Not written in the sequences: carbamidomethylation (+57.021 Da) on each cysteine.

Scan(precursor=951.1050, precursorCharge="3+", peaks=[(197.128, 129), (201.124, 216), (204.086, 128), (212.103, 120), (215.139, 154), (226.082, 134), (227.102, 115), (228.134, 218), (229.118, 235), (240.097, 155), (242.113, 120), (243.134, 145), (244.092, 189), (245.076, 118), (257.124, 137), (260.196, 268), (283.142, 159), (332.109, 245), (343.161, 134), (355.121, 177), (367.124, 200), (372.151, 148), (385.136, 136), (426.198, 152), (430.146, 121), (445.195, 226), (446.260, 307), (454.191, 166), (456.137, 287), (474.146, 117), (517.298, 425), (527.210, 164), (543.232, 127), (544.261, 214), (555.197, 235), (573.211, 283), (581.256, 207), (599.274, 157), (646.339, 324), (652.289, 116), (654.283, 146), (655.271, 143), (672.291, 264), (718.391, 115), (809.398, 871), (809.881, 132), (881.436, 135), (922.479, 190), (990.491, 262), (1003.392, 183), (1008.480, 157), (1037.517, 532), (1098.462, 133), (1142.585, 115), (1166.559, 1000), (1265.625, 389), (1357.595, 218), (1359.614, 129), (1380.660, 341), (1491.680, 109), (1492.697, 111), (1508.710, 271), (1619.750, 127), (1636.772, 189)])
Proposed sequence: ENDDVVSEDLVQQDVQ[+0.9840]DLYEAGELK [very strong, 99%]
Calculated mass: 2850.2931 Da
Intensity explained: 68%
Backbone bonds with an ion: 17 of 24
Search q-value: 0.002
Measured neutral mass: 2850.293 Da
Order not fixed by the main ion series: E1-N2, S7-D9, L10-V11, G22-E23, L24-K25
Identified fragments:
m/z 260.196: y2 +LK
m/z 446.260: y4 +GE
m/z 517.298: y5 +A
m/z 646.339: y6 +E
m/z 809.398: y7 +Y
m/z 922.479: y8 +L
m/z 1037.517: y9 +D
m/z 1166.559: y10 +Q[+0.9840]
m/z 1265.625: y11 +V
m/z 1380.660: y12 +D
m/z 1508.710: y13 +Q
m/z 1636.772: y14 +Q
m/z 244.092: b2 +EN
m/z 474.146: b4 +DD
m/z 573.211: b5 +V
m/z 672.291: b6 +V
m/z 1003.392: b9 +SED
m/z 1491.680: y13-17
m/z 1619.750: y14-17
m/z 809.881: y14-18^2
m/z 226.082: b2-18
m/z 456.137: b4-18
m/z 555.197: b5-18
m/z 1098.462: b10-18
m/z 201.124: DL-28 internal
m/z 215.139: EL-28 internal
m/z 228.134: VQ internal
m/z 229.118: DL internal
m/z 243.134: EL internal
m/z 245.076: ED internal
m/z 257.124: QQ internal
m/z 332.109: SED internal
m/z 343.161: QDV internal
m/z 372.151: QQD internal
m/z 445.195: SEDL internal

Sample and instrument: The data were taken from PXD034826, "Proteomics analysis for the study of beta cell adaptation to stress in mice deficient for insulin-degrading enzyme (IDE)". The sample was obtained from Mus musculus. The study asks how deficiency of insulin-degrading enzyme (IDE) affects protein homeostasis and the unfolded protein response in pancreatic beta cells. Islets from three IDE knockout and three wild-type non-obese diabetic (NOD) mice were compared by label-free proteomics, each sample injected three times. Islets (~100 per mouse) lysed in RIPA, ethanol-precipitated, reduced/alkylated (TCEP/CAA), trypsin digested; nanoLC on 50 cm C18 column, 180 min gradient, Q Exactive Plus, top-10 data-dependent HCD, triplicate injections. The peptides come from proteins digested with trypsin. The peak lists were processed by MaxQuant, which moves fragments of known charge to their 1+ m/z.